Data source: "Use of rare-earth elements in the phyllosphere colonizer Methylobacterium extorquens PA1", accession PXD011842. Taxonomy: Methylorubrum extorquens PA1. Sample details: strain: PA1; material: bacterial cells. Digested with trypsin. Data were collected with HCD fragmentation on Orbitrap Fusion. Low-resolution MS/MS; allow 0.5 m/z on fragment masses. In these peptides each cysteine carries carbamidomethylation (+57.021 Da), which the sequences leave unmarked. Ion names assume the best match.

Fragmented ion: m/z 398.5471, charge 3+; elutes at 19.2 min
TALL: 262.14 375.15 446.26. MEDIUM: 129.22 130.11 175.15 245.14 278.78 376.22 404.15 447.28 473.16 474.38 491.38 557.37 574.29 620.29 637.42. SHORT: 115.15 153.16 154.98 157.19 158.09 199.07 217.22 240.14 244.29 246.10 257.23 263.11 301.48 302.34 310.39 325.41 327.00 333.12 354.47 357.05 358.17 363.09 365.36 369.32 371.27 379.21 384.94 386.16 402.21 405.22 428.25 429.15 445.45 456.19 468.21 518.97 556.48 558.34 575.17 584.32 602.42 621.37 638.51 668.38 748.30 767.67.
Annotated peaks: 175.15 (y1); 262.14 (y2); 375.15 (y3); 446.26 (y4); 574.29 (y5); 333.12 (b3); 404.15 (b4); 620.29 (b6); 748.30 (b7); 157.19 (y1-H2O); 245.14 (y2-NH3); 428.25 (y4-H2O); 158.09 (a2 or y1-NH3); 376.22 (y3 13C); 405.22 (b4 13C); 447.28 (y4 13C); 575.17 (y5 13C); 621.37 (b6 13C)
Proposed sequence: KGFASEQAISR
Confidence in the match: 99%
Formula: C51H84N16O17
Monoisotopic mass: 1192.6200 Da
Explained intensity: 47%
Cleavages seen: 7 of 10
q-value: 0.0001
Order taken from the database: K1-F3, S5-E6